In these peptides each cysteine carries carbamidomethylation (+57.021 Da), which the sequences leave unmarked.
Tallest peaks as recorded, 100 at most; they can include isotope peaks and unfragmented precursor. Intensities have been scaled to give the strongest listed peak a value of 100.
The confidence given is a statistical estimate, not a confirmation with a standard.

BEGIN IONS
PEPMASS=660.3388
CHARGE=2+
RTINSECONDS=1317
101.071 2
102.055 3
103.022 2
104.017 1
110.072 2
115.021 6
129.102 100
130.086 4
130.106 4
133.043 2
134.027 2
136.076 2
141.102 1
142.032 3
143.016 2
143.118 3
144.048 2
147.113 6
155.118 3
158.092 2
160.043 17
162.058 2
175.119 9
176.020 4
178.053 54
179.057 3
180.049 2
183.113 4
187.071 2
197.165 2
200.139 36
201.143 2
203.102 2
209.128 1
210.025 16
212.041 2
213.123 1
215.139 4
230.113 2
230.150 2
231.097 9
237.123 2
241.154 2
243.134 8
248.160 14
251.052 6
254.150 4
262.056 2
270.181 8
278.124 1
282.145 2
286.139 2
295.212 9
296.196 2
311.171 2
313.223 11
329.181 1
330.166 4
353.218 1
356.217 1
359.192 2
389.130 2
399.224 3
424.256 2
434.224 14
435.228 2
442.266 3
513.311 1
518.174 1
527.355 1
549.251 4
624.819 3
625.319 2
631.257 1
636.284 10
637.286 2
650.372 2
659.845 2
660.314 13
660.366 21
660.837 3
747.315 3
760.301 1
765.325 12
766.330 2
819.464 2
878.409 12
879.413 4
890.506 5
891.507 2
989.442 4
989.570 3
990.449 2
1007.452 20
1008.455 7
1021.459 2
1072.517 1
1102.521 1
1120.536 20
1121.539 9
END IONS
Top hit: AKIEIESDGETK (confidence 0.99)
Formula: C55H94N14O23 | Precursor mass error: +1.1 ppm | Cleavages seen: 10 of 11 | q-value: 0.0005
Peak assignments: {"102.055": "E immonium", "129.102": "y1-18", "130.086": "y1-17", "130.106": "y1-18 iso1", "147.113": "y1", "183.113": "b2-17", "200.139": "b2", "201.143": "b2 iso1", "230.150": "y2-18", "248.160": "y2", "295.212": "b3-18", "296.196": "b3-17", "313.223": "b3", "330.166": "int. IES", "356.217": "int. IEI", "359.192": "y3-18", "389.130": "int. ESDG", "424.256": "b4-18", "434.224": "y4", "435.228": "y4 iso1", "442.266": "b4", "549.251": "y5", "624.819": "y11(2+)", "625.319": "y11(2+) iso1", "636.284": "y6", "637.286": "y6 iso1", "747.315": "y7-18", "765.325": "y7", "766.330": "y7 iso1", "878.409": "y8", "879.413": "y8 iso1", "989.442": "y9-18", "990.449": "y9-18 iso1", "1007.452": "y9", "1008.455": "y9 iso1", "1072.517": "b10", "1102.521": "y10-18", "1120.536": "y10", "1121.539": "y10 iso1"}

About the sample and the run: Taxonomy: Macrostomum lignano. The sample: strain: DV1; material: adhesive footprints. The proteins were cleaved with trypsin. The mass spectrometer used was Q Exactive, with HCD as the fragmentation method.